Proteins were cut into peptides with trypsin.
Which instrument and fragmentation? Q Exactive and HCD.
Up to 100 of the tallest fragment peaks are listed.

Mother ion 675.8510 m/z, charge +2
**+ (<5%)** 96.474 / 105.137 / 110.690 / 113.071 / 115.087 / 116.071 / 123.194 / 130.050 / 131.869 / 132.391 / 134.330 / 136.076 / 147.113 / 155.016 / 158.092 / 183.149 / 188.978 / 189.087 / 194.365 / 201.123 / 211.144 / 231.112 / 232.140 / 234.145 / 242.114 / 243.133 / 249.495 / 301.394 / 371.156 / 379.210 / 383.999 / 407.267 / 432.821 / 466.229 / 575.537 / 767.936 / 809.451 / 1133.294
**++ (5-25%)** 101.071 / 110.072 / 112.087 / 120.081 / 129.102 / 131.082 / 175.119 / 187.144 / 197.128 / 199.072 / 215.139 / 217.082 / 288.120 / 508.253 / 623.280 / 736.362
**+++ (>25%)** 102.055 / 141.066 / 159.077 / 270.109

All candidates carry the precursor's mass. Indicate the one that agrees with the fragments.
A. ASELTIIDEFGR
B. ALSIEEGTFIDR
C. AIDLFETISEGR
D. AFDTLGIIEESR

A, peptide ASELTIIDEFGR. Totals of matched b and y ions: 8 for A, 1 for B, 2 for C and 1 for D.

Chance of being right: 0.99
Interpreted peaks: 102.055 (immonium E), 141.066 (b2-18), 270.109 (b3-18), 159.077 (b2), 120.081 (immonium F), 215.139 (internal-LT), 288.120 (b3), 217.082 (internal-SE), 131.082 (a2), 199.072 (internal-SE-18), 623.280 (y5), 175.119 (y1), 508.253 (y4), 197.128 (internal-LT-18), 187.144 (internal-LT-28), 112.087 (immonium R-17), 736.362 (y6), 232.140 (y2), 379.210 (y3), 158.092 (y1-17), 189.087 (internal-SE-28), 243.133 (internal-EL)